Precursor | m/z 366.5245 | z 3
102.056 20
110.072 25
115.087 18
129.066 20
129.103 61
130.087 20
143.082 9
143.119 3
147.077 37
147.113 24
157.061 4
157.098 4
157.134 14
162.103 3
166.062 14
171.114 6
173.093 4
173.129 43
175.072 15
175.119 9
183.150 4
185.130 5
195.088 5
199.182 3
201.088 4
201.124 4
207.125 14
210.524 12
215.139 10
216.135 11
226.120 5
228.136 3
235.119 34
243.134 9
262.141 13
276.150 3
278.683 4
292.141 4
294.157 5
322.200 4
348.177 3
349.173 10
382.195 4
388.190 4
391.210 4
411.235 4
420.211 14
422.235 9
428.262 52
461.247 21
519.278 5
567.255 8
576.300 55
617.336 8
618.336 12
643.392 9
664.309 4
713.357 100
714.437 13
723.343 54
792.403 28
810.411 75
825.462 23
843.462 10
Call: SSLPHGVASDK 0.99
PTMs: none
Elemental formula: C46H76N14O17
Monoisotopic mass: 1096.5513 Da
Share of listed intensity explained: 60%
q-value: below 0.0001
Organism: Bacillus subtilis
Residues the ladder does not order: none
Interpreted peaks:
147.113: y1
262.141: y2
349.173: y3
420.211: y4
519.278: y5
576.300: y6
713.357: y7
810.411: y8
175.072: b2
129.103: y1-H2O
130.087: y1-NH3
348.177: y7-H2O 2+
792.403: y8-H2O
157.061: b2-H2O
147.077: a2
143.119: int(VA-CO)
157.098: int(GV)
171.114: int(VA)
173.129: int(SL-CO)
195.088: int(HG)
201.124: int(SL)
207.125: int(PH-CO)
228.136: int(GVA)
235.119: int(PH)
292.141: int(PHG)
294.157: int(HGV)
391.210: int(PHGV)
110.072: imm(H)

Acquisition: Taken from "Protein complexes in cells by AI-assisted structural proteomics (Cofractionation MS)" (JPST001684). Sample: Bacillus subtilis subsp. subtilis str. 168. The sample: strain: 168. Protease: trypsin. These spectra were measured on Q Exactive.